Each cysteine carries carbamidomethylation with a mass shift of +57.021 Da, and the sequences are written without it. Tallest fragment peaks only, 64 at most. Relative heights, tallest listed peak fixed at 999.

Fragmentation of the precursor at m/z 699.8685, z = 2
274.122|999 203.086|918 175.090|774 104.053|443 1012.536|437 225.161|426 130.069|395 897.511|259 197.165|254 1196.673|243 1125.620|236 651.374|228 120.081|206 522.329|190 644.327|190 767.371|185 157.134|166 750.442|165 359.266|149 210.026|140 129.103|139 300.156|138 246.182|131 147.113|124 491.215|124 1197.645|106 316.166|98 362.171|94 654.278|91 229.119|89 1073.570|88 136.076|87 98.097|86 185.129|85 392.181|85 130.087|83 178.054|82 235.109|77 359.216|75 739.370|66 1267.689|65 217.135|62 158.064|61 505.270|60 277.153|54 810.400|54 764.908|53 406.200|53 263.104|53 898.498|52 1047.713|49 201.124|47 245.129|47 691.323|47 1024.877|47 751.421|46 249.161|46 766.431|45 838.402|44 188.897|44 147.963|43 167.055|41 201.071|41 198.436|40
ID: MAALDFVEYLVK
Reliability: 99%
Error: -2.9 ppm
Share of listed intensity explained: 67%
Cleavages seen: 11 of 11
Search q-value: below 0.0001
From protein: Elongation factor 3 (FUG_LOCUS416569, A0A2H3GMK4)
Species: Gibberella zeae
Order not fixed by the main ion series: none
Matched peaks:
ion	m/z
immonium M	104.05
immonium F	120.08
y1-H2O	129.10
y1-NH3	130.09
immonium Y	136.08
y1	147.11
internal-AL-CO	157.13
a2	175.09
internal-AL	185.13
internal-LD-CO	201.12
b2	203.09
internal-LD	229.12
internal-DF-CO	235.11
y2	246.18
internal-YL-CO	249.16
internal-DF	263.10
b3	274.12
internal-YL	277.15
internal-ALD	300.16
y3	359.27
internal-DFV	362.17
internal-VEY	392.18
internal-EYL	406.20
internal-DFVE	491.22
internal-VEYL	505.27
y4	522.33
y5	651.37
y6	750.44
y7	897.51
y8	1012.54
y9	1125.62
y11	1267.69

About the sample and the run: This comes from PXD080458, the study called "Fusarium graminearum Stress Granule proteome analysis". Material from Fusarium graminearum was analysed. Sample details: extract: stress granule-enriched fraction. The protein sample was treated with trypsin for digestion. MS used: Q Exactive.